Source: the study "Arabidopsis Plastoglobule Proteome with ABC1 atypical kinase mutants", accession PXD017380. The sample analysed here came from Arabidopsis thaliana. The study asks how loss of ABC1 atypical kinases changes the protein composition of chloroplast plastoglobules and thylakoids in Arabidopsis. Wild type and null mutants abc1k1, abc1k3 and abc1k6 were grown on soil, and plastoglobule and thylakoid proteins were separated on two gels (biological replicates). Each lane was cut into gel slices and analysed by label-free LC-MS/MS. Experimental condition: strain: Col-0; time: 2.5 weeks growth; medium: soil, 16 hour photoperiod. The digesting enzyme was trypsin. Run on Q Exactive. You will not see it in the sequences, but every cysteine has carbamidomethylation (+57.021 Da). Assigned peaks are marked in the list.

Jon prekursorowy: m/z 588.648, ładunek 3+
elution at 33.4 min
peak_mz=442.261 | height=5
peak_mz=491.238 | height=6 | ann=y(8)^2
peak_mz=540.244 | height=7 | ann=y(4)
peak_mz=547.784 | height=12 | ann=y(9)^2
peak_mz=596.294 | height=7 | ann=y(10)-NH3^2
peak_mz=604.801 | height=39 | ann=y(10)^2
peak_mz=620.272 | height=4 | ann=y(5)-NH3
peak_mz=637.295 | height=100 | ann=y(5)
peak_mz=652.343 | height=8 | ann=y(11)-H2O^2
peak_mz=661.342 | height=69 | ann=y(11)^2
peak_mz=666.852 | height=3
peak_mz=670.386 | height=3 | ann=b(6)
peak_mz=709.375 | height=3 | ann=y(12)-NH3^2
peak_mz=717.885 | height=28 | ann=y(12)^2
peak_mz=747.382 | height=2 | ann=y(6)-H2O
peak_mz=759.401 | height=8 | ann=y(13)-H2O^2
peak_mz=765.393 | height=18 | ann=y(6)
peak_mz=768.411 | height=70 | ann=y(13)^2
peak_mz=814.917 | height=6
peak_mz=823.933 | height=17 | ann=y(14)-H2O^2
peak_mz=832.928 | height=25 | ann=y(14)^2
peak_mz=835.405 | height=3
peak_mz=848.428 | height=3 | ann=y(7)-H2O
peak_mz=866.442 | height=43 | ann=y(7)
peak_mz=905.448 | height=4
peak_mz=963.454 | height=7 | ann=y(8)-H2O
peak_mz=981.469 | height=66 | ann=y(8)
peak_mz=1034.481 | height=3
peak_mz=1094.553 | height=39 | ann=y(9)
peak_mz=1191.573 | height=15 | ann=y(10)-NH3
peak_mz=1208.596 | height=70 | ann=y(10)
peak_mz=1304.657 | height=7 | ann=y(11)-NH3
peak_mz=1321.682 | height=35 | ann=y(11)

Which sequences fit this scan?
VETLLNLDTKPYSDR [99%]

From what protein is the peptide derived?
Glutamine synthetase, chloroplastic/mitochondrial (GLN2, Q43127), residues 62 to 76; number of other genes with the same peptide: 2.

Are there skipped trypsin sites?
It has none.